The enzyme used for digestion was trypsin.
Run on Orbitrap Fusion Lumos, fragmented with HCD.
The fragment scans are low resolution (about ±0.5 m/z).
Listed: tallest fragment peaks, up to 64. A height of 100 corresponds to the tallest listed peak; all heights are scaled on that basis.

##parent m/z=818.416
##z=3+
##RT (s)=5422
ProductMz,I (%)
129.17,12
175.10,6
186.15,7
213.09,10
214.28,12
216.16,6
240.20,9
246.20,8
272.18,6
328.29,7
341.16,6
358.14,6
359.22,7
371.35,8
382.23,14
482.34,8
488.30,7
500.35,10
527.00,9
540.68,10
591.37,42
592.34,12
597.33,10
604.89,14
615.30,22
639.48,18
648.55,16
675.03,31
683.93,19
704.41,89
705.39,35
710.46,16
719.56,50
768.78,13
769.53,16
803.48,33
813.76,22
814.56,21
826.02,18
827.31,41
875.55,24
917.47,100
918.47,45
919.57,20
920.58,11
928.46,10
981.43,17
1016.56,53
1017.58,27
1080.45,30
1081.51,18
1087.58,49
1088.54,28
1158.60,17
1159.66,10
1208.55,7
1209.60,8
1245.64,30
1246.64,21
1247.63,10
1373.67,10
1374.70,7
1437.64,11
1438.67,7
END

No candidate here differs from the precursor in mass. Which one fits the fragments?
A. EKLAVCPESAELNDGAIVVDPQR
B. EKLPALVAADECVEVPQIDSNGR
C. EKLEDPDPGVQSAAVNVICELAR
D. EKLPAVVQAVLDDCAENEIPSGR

Answer: C
Count the b and y ions that match: 9 for A, 4 for B, 33 for C and 4 for D.

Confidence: confident, 98%
Ion assignments: 175.10 (y1), 186.15 (b3++), 240.20 (b2-H2O), 246.20 (y2), 341.16 (y3-H2O), 359.22 (y3), 371.35 (b3), 482.34 (b4-H2O or b9-H2O++), 488.30 (y4), 500.35 (b4), 540.68 (b10++), 591.37 (y5), 592.34 (y5 M+1), 597.33 (b5-H2O), 604.89 (b11++), 615.30 (b5), 639.48 (b12-H2O++), 648.55 (b12++), 675.03 (b13-H2O++), 683.93 (b13++), 704.41 (y6), 705.39 (y6 M+1), 710.46 (b14-H2O++), 719.56 (b14++), 768.78 (b15++), 803.48 (y7), 813.76 (y16++), 826.02 (b16++), 827.31 (b7), 875.55 (b17++), 917.47 (y8), 918.47 (y8 M+1), 981.43 (b9), 1016.56 (y9), 1017.58 (y9 M+1), 1080.45 (b10), 1081.51 (b10 M+1), 1087.58 (y10), 1088.54 (y10 M+1), 1158.60 (y11), 1159.66 (y11 M+1), 1208.55 (b11), 1245.64 (y12), 1246.64 (y12 M+1), 1373.67 (y13), 1374.70 (y13 M+1), 1437.64 (b14), 1438.67 (b14 M+1)